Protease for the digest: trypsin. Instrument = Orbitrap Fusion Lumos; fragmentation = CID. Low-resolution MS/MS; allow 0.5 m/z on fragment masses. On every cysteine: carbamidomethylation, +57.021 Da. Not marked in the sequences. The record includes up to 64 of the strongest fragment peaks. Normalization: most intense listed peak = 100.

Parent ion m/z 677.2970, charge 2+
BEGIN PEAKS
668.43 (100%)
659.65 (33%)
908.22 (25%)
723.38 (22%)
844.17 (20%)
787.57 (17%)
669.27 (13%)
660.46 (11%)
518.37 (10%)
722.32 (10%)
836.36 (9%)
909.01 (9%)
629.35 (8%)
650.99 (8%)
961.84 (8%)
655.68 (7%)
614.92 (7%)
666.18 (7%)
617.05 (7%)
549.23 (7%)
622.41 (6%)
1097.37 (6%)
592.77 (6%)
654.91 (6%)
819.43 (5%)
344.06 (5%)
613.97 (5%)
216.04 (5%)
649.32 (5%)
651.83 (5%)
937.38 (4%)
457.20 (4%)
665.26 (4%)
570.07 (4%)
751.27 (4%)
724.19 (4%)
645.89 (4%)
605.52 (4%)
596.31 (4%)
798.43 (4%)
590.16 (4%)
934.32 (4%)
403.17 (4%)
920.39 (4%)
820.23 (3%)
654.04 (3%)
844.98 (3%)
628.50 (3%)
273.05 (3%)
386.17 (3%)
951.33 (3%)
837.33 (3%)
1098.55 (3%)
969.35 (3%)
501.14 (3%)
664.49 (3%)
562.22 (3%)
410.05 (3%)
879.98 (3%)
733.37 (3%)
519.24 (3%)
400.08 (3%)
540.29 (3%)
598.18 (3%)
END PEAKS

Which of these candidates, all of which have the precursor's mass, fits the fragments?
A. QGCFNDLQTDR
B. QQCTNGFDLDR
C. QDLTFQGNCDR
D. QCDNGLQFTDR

QQCTNGFDLDR, choice B.

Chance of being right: 0.99
Peak annotations: 403.17 y3 | 665.26 y5 | 722.32 y6 | 937.38 y8 | 1097.37 y9 | 951.33 b8 | 273.05 y2-NH3 | 386.17 y3-NH3 | 920.39 y8-NH3 | 400.08 b3-NH3 | 934.32 b8-NH3 | 518.37 y4 or b4 | 836.36 y7 or b7 | 668.43 prec-H2O^2+ | 1098.55 y9 isotope